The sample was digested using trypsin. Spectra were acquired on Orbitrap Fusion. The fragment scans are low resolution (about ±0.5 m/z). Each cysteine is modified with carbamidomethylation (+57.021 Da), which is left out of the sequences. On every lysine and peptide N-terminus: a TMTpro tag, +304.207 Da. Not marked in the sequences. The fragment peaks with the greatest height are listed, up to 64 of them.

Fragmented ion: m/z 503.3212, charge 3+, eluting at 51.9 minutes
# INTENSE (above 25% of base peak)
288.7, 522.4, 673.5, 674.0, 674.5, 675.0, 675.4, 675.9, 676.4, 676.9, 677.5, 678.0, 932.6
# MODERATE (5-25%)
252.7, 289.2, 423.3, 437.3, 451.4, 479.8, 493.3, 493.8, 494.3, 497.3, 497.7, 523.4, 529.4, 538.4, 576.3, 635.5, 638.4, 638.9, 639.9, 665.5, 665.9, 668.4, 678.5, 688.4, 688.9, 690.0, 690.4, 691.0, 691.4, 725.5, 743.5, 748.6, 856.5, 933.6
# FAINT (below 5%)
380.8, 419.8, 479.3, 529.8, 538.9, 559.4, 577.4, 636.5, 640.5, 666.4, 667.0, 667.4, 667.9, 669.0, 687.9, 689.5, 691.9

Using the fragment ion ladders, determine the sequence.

The precursor has m/z 503.3212 and charge 3+, which gives a neutral mass of 1506.942 Da.

In the y series, reading runs from the C-terminus and begins at water plus a proton (19.018):
y1 451.4: +432.4 = K(+304.21)
y2 522.4: +71.0 = A
y3 635.5: +113.1 = L/I
y4 748.6: +113.1 = L/I
y6 932.6: +184.0 = maybe A + L/I, or P + S; order not shown
Gap between the last y ion and the whole peptide (MH+): 575.3 = maybe D + R, after taking off the terminal +304.21; order not shown

b ladder, read from the N-terminal end, beginning with a proton (1.007):
b2 576.3: +575.3 = maybe D + R, after taking off the terminal +304.21; order not shown
b3 673.5: +97.2 = P

Between the cleavages of b 673.5 and y 748.6, by the precursor mass: 86.9 = S

From these steps alone: [gap 575.3]PSLLAK. Mass does not tell L from I, so L stands for either.

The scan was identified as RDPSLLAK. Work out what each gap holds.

(tmtpro)-RD accounts for the 575.3 gap (calc. 575.335).
The whole peptide comes to 1506.938 Da, against 1506.942 measured.

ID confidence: firm
Fragment matches: 451.4 is y1 +K, 522.4 is y2 +A, 635.5 is y3 +L, 748.6 is y4 +L, 932.6 is y6 +PS, 576.3 is b2 +RD, 288.7 is b2(2+), 673.5 is b3 +P, 380.8 is b4(2+) +S, 437.3 is b5(2+) +L, 493.8 is b6(2+) +L, 529.4 is b7(2+) +A, 559.4 is b2-NH3, 743.5 is b4-NH3, 856.5 is b5-NH3, 497.3 is p-H2O(3+), 523.4 is y2 13C, 577.4 is b2 13C, 636.5 is y3 13C, 933.6 is y6 13C